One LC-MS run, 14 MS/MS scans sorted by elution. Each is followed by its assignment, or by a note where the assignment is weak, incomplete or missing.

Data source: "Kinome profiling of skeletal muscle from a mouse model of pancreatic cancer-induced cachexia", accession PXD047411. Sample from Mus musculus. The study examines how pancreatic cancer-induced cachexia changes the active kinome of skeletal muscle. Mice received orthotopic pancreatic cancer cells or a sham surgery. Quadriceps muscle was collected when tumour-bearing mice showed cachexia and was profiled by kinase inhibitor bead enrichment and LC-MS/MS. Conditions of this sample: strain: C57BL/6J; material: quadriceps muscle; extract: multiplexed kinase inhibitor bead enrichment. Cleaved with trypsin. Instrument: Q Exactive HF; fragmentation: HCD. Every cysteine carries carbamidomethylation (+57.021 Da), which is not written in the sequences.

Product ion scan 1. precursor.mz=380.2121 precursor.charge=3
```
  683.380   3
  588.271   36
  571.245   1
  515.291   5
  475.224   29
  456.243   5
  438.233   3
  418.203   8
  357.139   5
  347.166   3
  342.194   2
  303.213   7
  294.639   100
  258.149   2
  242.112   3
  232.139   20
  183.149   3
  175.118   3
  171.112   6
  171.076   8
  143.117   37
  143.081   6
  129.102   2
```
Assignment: PLSGTPAPN[Deamidated]KR
Match confidence: 0.70
Observed mass: 1137.614 Da
Fragment matches: y2 303.213, y4 515.291, b5 456.243, y1 175.118, y6 683.380, a2 183.149, b5-H2O 438.233, y4(2+) 258.149, y6(2+) 342.194

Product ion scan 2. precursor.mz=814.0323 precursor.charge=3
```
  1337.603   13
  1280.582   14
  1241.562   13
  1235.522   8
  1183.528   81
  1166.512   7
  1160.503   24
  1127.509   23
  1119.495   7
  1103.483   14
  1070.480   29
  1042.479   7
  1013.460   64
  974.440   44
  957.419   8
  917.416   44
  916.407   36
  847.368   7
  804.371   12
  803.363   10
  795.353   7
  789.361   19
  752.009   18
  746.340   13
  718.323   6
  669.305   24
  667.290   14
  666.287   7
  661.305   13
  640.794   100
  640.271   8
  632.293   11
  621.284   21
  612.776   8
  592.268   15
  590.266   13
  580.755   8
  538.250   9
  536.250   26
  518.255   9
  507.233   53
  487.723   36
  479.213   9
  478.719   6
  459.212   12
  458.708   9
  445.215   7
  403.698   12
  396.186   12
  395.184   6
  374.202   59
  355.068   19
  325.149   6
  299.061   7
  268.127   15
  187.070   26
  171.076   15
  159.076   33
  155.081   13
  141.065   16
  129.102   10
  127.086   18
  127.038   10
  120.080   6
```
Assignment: GEP[Oxidation]GPQGHAGAQGPP[Oxidation]GPP[Oxidation]GNNGSP[Oxidation]GGK
Match confidence: 0.70
Observed mass: 2439.075 Da
Fragment matches: y14(2+) 640.794, y13 1183.528, y11 1013.460, y4 374.202, y11(2+) 507.233, y10 916.407, a2 159.076, y12 1070.480, b2 187.070, b13 1160.503, y15(2+) 669.305, y25(2+) 1127.509, y25(3+) 752.009, internal GP-CO 127.086, internal P[Oxidation]G 171.076, y13(2+) 592.268, internal P[Oxidation]GP 268.127, y14 1280.582, b12 1103.483, y8 746.340, internal GP 155.081, y15 1337.603, internal P[Oxidation]GPQGH 590.266, internal P[Oxidation]GPQ 396.186, y7 632.293, y1-H2O 129.102, y9 803.363, b11-H2O(2+) 479.213, y6 518.255, y10(2+) 458.708, b13(2+) 580.755, b11-H2O 957.419, y13-NH3 1166.512, y23(2+) 1042.479, b9 847.368, internal GPP[Oxidation]G 325.149

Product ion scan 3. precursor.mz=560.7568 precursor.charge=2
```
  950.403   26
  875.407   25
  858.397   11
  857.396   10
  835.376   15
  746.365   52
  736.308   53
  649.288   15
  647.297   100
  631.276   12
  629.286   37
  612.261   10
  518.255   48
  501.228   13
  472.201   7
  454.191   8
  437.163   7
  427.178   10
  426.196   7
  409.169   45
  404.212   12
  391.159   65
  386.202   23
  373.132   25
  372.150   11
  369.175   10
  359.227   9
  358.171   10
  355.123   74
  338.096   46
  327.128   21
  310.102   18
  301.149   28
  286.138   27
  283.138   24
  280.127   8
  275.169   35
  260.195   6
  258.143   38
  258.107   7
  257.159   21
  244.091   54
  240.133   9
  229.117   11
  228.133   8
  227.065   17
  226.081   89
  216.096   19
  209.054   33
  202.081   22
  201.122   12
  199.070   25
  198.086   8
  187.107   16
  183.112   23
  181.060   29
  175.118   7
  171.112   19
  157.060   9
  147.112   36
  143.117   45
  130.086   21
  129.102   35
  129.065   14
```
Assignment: GLDVSSEEER
Match confidence: 0.85
Mods: none
Monoisotopic mass: 1119.5044 Da
Backbone bonds with an ion: 4 of 9
Observed mass: 1119.499 Da
Order not shown by the fragments: G1-L2, S5-E9
Fragment matches: y6 736.308, a2 143.117, a3 258.143, b3 286.138, y8 950.403, b2 171.112, y7 835.376, y1 175.118

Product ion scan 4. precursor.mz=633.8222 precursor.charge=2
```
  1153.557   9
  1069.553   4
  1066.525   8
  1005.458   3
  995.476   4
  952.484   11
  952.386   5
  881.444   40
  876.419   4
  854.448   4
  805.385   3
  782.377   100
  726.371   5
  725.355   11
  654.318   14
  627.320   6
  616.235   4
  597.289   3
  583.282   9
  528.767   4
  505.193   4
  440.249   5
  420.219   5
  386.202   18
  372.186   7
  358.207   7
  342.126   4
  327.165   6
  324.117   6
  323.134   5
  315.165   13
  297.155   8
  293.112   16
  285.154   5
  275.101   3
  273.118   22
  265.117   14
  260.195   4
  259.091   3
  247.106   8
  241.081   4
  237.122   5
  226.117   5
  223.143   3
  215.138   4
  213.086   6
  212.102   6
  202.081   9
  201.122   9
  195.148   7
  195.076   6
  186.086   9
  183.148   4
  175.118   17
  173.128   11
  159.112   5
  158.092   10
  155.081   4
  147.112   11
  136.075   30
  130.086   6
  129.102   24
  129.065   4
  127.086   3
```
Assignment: ISNAVGAAYSSAR
Match confidence: 0.99
Mods: none
Monoisotopic mass: 1265.6364 Da
Backbone bonds with an ion: 10 of 12
Observed mass: 1265.630 Da
Order not shown by the fragments: S10-A12
Fragment matches: y8 782.377, y9 881.444, immonium Y 136.075, internal SNA 273.118, b4 386.202, y1 175.118, y6 654.318, b3 315.165, y7 725.355, y10 952.484, a2 173.128, y1-NH3 158.092, y12 1153.557, internal NA 186.086, b2 201.122, internal SN 202.081, y5 583.282, y11 1066.525, b3-H2O 297.155, internal SNAV 372.186, a4 358.207, internal NAV 285.154, y4 420.219, internal GA 129.065

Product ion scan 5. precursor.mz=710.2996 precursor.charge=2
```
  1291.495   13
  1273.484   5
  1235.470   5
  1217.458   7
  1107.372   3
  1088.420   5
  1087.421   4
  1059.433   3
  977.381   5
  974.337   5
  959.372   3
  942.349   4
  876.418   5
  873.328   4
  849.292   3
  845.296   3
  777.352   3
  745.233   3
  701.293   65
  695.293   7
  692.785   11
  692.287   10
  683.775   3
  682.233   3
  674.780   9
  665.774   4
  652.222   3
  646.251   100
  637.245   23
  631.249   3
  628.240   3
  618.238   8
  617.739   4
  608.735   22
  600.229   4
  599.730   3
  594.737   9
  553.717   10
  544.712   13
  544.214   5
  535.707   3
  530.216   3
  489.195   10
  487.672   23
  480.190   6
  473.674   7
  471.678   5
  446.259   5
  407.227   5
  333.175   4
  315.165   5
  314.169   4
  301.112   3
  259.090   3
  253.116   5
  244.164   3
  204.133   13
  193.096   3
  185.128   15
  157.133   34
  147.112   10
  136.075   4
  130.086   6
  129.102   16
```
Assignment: not identified
Observed mass: 1418.585 Da

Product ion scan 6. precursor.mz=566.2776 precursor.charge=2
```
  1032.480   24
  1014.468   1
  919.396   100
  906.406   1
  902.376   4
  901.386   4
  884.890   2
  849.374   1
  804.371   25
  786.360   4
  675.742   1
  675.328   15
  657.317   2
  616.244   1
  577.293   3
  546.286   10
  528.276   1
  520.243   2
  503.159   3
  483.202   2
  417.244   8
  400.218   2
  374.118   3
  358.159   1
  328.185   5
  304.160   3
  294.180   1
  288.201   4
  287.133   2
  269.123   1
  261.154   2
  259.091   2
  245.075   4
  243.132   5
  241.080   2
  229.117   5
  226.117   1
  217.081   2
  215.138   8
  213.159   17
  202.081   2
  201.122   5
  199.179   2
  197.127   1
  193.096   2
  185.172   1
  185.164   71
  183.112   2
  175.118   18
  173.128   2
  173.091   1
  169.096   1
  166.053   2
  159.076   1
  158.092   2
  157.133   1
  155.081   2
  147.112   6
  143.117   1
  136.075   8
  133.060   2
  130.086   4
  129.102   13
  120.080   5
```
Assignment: VLDEEELER
Match confidence: 0.99
Mods: none
Monoisotopic mass: 1130.5455 Da
Backbone bonds with an ion: 8 of 8
Observed mass: 1130.541 Da
Order not shown by the fragments: none
Fragment matches: y7 919.396, a2 185.164, y6 804.371, y8 1032.480, y1 175.118, b2 213.159, y5 675.328, y4 546.286, internal EL-CO 215.138, y3 417.244, internal LD 229.117, b3 328.185, internal EL 243.132, internal LD-CO 201.122, internal DE 245.075, y6-H2O 786.360, y7-H2O 901.386, y7-NH3 902.376, y2 304.160, internal DEE 374.118, internal DEEE 503.159, internal DE-CO 217.081, internal EE 259.091, y1-NH3 158.092, y2-NH3 287.133, y5-H2O 657.317, internal EE-H2O 241.080, y3-NH3 400.218, y8-H2O 1014.468, internal LDE 358.159, y4-H2O 528.276

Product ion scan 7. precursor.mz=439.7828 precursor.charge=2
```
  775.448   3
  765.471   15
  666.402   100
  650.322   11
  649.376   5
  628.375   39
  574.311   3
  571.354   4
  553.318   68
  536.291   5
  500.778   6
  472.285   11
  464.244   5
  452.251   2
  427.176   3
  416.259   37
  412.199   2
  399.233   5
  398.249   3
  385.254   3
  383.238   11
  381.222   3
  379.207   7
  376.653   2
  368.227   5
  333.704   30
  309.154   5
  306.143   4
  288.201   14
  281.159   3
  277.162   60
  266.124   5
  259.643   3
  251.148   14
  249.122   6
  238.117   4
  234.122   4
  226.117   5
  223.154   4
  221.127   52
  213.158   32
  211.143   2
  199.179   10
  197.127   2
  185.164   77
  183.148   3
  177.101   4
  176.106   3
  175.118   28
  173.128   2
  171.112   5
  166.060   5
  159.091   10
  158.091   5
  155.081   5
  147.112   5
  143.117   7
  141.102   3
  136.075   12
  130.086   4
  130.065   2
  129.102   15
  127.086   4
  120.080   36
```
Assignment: LVLHQLR
Match confidence: 0.99
Mods: none
Monoisotopic mass: 877.5498 Da
Backbone bonds with an ion: 6 of 6
Observed mass: 877.551 Da
Order not shown by the fragments: none
Fragment matches: y5 666.402, a2 185.164, y4 553.318, y4(2+) 277.162, y3 416.259, b2 213.158, y5(2+) 333.704, y1 175.118, y6 765.471, internal LH 251.148, y2 288.201, y6(2+) 383.238, internal LHQ 379.207, y5-NH3 649.376, y4-NH3 536.291, y1-NH3 158.091, y3-NH3 399.233, internal HQ 266.124, internal LH-CO 223.154, y3-H2O 398.249

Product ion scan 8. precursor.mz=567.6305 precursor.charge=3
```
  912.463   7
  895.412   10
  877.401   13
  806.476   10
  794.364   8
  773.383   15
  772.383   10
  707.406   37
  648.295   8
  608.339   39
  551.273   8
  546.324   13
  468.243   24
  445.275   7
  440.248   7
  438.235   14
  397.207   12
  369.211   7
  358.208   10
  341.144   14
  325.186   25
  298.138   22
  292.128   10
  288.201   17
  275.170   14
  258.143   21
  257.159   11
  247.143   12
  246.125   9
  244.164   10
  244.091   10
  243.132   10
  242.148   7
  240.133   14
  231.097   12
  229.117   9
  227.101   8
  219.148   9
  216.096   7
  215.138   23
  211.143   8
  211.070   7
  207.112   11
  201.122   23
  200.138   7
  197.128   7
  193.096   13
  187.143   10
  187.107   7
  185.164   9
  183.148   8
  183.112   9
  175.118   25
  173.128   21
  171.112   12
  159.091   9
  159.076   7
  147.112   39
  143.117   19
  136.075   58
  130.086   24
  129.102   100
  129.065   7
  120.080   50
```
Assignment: N[Ammonia-loss]KDPLNETVVGLYQK
Match confidence: 0.65
Next best: NKDPLN[Ammonia-loss]ETVVGLYQK - 0.05
The peaks do not settle the modification site.
Observed mass: 1699.870 Da
Fragment matches (top candidate): y1-H2O 129.102, immonium Y 136.075, y1 147.112, y5 608.339, y6 707.406, internal PLN 325.186, y1-NH3 130.086, y2-NH3 258.143, y3 438.235, b3 341.144, y2 275.170, b8-H2O 877.401, y2-H2O 257.159, y7 806.476, b8 895.412, b7 794.364, b6-NH3 648.295

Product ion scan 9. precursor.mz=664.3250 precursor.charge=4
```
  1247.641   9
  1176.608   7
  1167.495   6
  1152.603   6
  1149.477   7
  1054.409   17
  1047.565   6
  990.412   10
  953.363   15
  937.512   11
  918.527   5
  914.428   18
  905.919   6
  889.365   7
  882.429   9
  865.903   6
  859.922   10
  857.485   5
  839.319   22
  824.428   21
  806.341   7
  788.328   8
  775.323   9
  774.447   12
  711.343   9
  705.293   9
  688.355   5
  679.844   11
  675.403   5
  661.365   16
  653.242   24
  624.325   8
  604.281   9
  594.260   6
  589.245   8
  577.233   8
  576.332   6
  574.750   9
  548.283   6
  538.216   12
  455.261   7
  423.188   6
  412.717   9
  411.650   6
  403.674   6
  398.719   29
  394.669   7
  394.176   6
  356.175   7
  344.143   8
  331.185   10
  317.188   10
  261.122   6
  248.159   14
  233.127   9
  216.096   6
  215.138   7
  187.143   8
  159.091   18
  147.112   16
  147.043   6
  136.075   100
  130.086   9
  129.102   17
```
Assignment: QEAHQQTLDDLQAEEDKVNTLTK
Match confidence: 0.99
Mods: none
Monoisotopic mass: 2653.2831 Da
Backbone bonds with an ion: 11 of 22
Observed mass: 2653.271 Da
Order not shown by the fragments: Q1-Q5, Q6-L8, D9-L11, D16-K17, N19-L21
Fragment matches: y1-H2O 129.102, y1 147.112, y2 248.159, y12-NH3(2+) 679.844, y15(2+) 859.922, y1-NH3 130.086, b10-H2O(2+) 574.750, b6-NH3 705.293, y11 1247.641, y11(2+) 624.325, internal LDD 344.143, b5-NH3 577.233, b10-NH3 1149.477, b7-NH3 806.341, y10 1176.608, y5 576.332, b5 594.260, y9 1047.565, b7-NH3(2+) 403.674, y8 918.527, y6 675.403, y12(2+) 688.355

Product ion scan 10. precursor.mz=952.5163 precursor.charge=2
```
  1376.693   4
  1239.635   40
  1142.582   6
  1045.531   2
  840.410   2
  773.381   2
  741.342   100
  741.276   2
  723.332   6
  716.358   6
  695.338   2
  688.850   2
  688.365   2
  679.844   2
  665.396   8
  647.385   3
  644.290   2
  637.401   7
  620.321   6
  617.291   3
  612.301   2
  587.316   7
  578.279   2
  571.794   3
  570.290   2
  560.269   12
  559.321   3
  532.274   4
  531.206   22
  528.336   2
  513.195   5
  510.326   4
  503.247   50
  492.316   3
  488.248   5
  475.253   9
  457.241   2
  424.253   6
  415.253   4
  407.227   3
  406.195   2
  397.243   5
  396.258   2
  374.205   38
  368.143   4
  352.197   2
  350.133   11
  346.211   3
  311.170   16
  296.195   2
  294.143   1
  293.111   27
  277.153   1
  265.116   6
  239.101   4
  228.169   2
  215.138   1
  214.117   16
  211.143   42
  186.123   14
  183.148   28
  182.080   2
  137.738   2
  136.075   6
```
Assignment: LTVTLHPPPTETTLRPM
Match confidence: 0.90
Mods: none
Monoisotopic mass: 1903.0237 Da
Backbone bonds with an ion: 6 of 16
Observed mass: 1903.018 Da
Order not shown by the fragments: L1-T2, V3-T4, P9-M17
Fragment matches: y11 1239.635, b6 665.396, a6 637.401, y10 1142.582, y11(2+) 620.321, b4-H2O 397.243, y12 1376.693, b5-H2O 510.326, b4 415.253, b6-H2O 647.385, y10(2+) 571.794, y12(2+) 688.850, y9 1045.531, b5 528.336, b3-H2O 296.195, y12-H2O(2+) 679.844, b2 215.138

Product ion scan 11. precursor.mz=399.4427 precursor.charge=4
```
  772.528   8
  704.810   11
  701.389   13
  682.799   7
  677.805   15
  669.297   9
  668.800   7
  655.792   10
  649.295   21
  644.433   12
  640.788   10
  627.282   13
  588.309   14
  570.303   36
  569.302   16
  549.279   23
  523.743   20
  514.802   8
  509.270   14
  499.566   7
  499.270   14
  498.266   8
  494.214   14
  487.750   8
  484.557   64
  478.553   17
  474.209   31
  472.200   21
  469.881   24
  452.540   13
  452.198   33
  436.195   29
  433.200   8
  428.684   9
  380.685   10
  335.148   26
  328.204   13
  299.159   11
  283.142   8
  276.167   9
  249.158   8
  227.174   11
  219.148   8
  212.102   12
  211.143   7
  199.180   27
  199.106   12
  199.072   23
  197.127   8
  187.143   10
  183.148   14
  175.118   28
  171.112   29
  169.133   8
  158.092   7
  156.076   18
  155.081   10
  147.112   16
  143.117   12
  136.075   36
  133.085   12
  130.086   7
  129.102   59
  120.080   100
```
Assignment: VPTPNVSVVDLTCR + a calcium ion in place of two protons (+37.947 Da) (site open)
Match confidence: 0.90
Observed mass: 1593.742 Da
Fragment matches: y3 436.195, y1 175.118, y2 335.148, y4 549.279, y11(2+) 649.295, b5 509.270, y8(2+) 494.214, y11-NH3(2+) 640.788, b2 197.127, a2 169.133, y1-NH3 158.092

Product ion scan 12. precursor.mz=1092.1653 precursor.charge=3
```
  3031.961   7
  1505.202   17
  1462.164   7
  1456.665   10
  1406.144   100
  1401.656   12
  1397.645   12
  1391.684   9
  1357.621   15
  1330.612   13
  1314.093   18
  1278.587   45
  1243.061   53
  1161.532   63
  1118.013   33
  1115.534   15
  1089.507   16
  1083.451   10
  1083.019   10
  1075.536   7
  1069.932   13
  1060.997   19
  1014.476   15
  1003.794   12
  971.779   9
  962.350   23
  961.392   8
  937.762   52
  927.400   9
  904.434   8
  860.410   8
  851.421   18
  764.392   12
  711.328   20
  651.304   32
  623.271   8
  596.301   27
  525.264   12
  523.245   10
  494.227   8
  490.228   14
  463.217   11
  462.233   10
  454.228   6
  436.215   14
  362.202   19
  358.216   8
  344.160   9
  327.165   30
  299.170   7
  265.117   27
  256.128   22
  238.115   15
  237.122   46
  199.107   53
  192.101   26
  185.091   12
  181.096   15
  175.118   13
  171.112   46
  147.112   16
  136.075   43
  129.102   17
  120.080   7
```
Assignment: QESEAFSQASATSYQQQASQTYSLGASSSSR isolated at M+2
Match confidence: 0.80
Observed mass: 3273.474 Da (M+2 peak)
Fragment matches: immonium Y 136.075, y7 651.304, y9 851.421, y10 1014.476, y11 1115.534, y4 436.215, y1 175.118, y13 1330.612, y8 764.392, y14 1401.656, y5 523.245, b9-NH3 961.392, immonium F 120.080

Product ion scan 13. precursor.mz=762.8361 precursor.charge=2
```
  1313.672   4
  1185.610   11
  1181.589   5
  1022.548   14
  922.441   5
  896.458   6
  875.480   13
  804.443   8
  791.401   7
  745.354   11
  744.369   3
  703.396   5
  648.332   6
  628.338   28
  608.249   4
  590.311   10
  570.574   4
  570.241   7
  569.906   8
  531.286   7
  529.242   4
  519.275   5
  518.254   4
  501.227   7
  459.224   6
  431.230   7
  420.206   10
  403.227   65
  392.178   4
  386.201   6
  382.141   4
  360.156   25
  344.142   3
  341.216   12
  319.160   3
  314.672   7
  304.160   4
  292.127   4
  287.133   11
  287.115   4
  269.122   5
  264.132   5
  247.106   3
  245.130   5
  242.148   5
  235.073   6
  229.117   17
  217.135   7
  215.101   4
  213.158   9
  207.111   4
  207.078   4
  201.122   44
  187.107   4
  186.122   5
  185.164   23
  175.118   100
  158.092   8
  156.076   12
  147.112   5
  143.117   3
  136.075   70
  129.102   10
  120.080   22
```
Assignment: M[Oxidation]SFEDSVAILEMH
Match confidence: 0.30
Observed mass: 1523.658 Da
Fragment matches: immonium F 120.080, y1 156.076, b2 235.073, y2 287.115, y4 529.242, a2 207.078, b3 382.141

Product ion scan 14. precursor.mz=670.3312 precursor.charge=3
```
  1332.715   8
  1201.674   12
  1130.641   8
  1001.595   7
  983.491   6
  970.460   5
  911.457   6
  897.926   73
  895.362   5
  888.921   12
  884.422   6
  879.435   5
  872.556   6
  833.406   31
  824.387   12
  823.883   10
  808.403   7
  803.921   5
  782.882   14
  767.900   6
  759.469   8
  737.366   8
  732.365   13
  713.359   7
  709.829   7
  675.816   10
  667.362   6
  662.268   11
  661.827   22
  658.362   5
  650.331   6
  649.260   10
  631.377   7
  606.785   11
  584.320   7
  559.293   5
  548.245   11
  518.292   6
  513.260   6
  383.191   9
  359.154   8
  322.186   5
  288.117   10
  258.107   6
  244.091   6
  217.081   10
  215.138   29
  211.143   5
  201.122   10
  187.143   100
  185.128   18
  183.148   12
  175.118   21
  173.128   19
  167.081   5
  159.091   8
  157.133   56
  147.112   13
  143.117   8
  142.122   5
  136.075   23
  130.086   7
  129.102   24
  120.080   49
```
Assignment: TLETTISGLTAGEEYVFR plus a sodium ion in place of a proton (+21.982 Da), site not determined
Match confidence: 0.90
Observed mass: 2007.972 Da
Fragment matches: a2 187.143, y16(2+) 897.926, immonium F 120.080, y15(2+) 833.406, b2 215.138, immonium Y 136.075, y1 175.118, internal IS-CO 173.128, y14(2+) 782.882, y13(2+) 732.365, y16-H2O(2+) 888.921, y12(2+) 675.816, internal IS 201.122, y5 713.359, y4 584.320, y2 322.186